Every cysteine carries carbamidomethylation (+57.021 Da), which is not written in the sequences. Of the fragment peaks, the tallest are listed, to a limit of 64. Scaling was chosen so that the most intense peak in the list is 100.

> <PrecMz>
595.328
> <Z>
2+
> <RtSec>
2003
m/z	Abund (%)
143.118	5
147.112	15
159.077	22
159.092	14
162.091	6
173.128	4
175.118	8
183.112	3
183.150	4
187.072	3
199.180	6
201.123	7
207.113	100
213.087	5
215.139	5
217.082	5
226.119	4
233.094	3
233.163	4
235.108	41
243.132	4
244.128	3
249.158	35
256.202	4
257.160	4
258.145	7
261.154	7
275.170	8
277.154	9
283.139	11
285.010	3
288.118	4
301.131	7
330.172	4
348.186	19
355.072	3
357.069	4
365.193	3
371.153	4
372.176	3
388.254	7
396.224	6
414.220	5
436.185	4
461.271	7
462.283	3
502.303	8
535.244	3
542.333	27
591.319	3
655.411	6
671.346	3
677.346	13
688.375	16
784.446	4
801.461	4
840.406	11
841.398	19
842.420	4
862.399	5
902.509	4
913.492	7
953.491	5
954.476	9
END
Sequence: YLEELPGQLK - leaning, 70% / YLEELPGLQK - doubtful, 25%
Observed mass: 1188.641 Da
Explained peaks under the best match:
y1 147.112
y3 388.254
y5 542.333
y6 655.411
y7 784.446
y8 913.492
b2 277.154
b4 535.244
a2 249.158

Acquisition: The sample derives from Homo sapiens. Experimental condition: material: whole ejaculate; clinical group: healthy normozoospermic fertile. Digestion protease: trypsin. The instrument used was Q Exactive HF.